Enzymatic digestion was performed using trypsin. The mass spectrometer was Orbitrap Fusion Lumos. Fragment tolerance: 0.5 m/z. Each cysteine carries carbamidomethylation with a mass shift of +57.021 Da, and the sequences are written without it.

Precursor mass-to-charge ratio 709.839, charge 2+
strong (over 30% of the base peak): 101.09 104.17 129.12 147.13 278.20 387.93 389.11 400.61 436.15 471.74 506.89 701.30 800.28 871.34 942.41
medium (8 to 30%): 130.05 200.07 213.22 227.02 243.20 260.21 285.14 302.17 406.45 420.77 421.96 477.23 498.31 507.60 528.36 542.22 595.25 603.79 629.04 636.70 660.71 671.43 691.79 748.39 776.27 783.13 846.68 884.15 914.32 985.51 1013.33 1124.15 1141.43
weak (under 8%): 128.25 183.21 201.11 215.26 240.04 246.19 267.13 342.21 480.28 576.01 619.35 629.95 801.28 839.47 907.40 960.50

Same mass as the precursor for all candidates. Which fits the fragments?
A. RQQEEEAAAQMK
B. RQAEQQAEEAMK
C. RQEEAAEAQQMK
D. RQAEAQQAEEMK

Candidate A. b and y ions matched in the spectrum: 19 for A, 6 for B, 8 for C and 8 for D.

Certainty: very high, 99%
Fragment matches: 942.41 = b8, 278.20 = y2, 871.34 = b7, 436.15 = b7++, 129.12 = a1, 400.61 = b6++, 147.13 = y1, 800.28 = b6, 471.74 = b8++, 701.30 = precursor-H2O++, 104.17 = immonium M, 671.43 = b5, 477.23 = y4, 285.14 = b2, 542.22 = b4, 260.21 = y2-H2O, 1013.33 = b9, 748.39 = y7, 1141.43 = b10, 619.35 = y6, 267.13 = b2-H2O, 801.28 = b6 M+1